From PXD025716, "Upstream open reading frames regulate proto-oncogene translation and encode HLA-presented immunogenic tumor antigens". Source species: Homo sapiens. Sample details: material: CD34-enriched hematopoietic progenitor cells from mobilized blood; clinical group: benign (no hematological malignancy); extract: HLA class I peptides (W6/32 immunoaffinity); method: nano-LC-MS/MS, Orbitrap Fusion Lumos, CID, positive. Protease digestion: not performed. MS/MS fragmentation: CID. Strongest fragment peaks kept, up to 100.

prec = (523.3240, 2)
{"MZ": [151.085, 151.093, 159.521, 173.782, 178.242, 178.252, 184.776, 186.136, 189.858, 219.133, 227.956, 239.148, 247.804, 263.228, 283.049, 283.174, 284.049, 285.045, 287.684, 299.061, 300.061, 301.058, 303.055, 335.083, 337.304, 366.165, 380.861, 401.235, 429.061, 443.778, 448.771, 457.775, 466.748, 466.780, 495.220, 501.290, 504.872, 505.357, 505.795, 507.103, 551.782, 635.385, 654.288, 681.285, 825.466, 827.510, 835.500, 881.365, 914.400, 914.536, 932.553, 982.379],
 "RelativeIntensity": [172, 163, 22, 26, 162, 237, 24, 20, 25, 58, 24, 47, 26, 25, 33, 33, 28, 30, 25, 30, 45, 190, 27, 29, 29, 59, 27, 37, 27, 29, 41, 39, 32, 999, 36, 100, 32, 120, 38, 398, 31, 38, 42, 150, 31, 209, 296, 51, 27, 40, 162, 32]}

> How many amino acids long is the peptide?
9 residues.

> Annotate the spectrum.
- 219.133: y2 +SL
- 635.385: y5 +RFL
- 835.500: y7 +SL
- 932.553: y8 +P
- 466.780: y8++
- 827.510: b7
- 914.536: b8 +S
- 457.775: b8++
- 448.771: b8-H2O++

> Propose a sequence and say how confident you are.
{"IPSLRFLSL": 0.99}

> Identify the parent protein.
Leucine-rich repeat-containing protein 46 (LRRC46, Q96FV0), residues 87 to 95.

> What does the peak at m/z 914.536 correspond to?
Peak at m/z 914.536, assigned b8: the first 8 residues (IPSLRFLS), charge 1+.

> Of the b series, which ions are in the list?
b7 and b8.

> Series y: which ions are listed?
y2, y5, y7 and y8.